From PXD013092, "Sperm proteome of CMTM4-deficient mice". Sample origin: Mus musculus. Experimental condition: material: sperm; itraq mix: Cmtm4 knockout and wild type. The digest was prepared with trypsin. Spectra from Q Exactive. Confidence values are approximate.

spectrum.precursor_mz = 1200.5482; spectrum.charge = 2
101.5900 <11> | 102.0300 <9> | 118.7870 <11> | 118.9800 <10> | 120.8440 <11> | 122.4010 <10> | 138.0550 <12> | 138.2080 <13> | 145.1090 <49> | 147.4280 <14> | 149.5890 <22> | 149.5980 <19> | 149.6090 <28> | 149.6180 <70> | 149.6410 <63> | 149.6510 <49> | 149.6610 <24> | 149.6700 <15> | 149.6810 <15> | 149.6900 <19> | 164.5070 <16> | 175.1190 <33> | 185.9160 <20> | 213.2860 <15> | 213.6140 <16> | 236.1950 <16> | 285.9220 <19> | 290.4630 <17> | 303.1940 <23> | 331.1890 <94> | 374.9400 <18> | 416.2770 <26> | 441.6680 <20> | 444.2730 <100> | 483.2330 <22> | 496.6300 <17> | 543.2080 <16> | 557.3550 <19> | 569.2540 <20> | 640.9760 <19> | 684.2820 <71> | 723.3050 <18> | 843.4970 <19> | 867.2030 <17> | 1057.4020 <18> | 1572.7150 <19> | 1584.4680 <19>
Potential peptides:
* (+144.10)-WLIPDSADTTVGNSDC(+57.02)AYDR (confidence 0.90)
Theoretical neutral mass: 2399.0821 Da; Cleavages seen: 6 of 19; Source protein: Deoxyribonuclease-1-like 2 (Dnase1l2, Q9D1G0); Stretches of unproven order: P4-V11, G12-D15, C16-D19
Peak annotations:
  145.1090 tag ion
  175.1190 y1+
  303.1940 a1+
  331.1890 b1+
  416.2770 a2+
  444.2730 b2+
  557.3550 b3+
  684.2820 y5+
  1057.4020 y9+